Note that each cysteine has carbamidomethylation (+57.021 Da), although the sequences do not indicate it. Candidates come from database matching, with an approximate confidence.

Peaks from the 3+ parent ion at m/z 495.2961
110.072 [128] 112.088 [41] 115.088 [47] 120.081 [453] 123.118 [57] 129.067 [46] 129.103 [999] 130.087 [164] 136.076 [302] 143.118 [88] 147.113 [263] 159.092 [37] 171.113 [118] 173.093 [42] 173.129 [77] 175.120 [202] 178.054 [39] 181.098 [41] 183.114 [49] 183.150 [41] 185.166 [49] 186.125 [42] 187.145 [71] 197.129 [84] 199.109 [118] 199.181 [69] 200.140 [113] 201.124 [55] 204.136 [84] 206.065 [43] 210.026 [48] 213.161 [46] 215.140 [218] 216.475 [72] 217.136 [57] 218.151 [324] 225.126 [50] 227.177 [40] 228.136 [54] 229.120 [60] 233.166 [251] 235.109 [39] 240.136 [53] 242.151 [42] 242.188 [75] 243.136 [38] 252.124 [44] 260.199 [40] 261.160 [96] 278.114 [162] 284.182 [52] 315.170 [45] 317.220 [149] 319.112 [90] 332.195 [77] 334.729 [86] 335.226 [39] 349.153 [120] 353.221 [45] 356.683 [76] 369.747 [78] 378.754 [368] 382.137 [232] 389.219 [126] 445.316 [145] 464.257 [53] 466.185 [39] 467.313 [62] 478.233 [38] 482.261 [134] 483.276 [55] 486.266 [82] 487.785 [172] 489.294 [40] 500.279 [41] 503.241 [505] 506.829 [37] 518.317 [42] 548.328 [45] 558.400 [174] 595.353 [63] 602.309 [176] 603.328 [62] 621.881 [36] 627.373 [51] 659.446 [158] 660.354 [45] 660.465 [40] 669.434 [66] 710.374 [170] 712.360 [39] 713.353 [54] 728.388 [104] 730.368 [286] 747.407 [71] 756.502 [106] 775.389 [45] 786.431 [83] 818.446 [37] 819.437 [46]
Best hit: ELKEIDPTIKLGK
Probability: 0.99
Formula: C67H118N16O21 | Protein: protein disulfide-isomerase (Pdi5, D8LG24) | Residues: 214-226 | Residues whose order the peaks leave open: E1-L2, K3-E4, I5-D6
Fragment assignments:
- y1-H2O, 129.103
- y1-NH3, 130.087
- y1, 147.113
- y2-H2O, 186.125
- y2, 204.136
- a2, 215.140
- b2-H2O, 225.126
- b2, 243.136
- y3, 317.220
- b3-H2O, 353.221
- y7-H2O^2+, 369.747
- y7^2+, 378.754
- y4, 445.316
- b4-H2O, 482.261
- parent-H2O^3+, 489.294
- b4, 500.279
- y10-H2O^2+, 548.328
- y5, 558.400
- b5-H2O, 595.353
- y6, 659.446
- b6-H2O, 710.374
- b6, 728.388
- y7, 756.502

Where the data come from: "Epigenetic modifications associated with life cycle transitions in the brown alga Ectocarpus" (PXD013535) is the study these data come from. The sample analysed here came from Ectocarpus siliculosus. The sample: strain: Ec32; material: histones from isolated nuclei; extract: acid-extracted histones, SDS-PAGE gel band, protease digest. enzyme=trypsin. Spectra were acquired by HCD fragmentation; the instrument was Q Exactive HF-X.